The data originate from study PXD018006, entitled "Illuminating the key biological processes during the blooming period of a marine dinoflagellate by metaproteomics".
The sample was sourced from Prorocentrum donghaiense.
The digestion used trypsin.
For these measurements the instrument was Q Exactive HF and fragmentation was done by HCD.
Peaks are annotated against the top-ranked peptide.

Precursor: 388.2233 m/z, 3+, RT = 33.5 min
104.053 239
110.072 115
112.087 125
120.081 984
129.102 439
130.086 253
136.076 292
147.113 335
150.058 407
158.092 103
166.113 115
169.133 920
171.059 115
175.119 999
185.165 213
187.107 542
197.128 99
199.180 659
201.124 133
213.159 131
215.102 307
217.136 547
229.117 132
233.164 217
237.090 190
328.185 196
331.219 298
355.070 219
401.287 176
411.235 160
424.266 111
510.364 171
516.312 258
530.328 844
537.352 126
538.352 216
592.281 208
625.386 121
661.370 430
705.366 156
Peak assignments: 175.119 is y1; 199.180 is a2; 331.219 is y2; 136.076 is immonium Y; 592.281 is y4-NH3; 328.185 is internal LDV; 411.235 is y6(2+); 705.366 is y5-NH3; 112.087 is immonium R-NH3; 166.113 is y2(2+); 158.092 is y1-NH3
Match: LLDVLYDRR
Probability correct: 0.90
Modifications: none
Backbone bonds with an ion: 3 of 8
Source protein: Uncharacterized protein (PCOR1329_LOCUS21385, A0ABN9RJT9)
Protein positions: 49-57
Precursor neutral mass: 1161.648 Da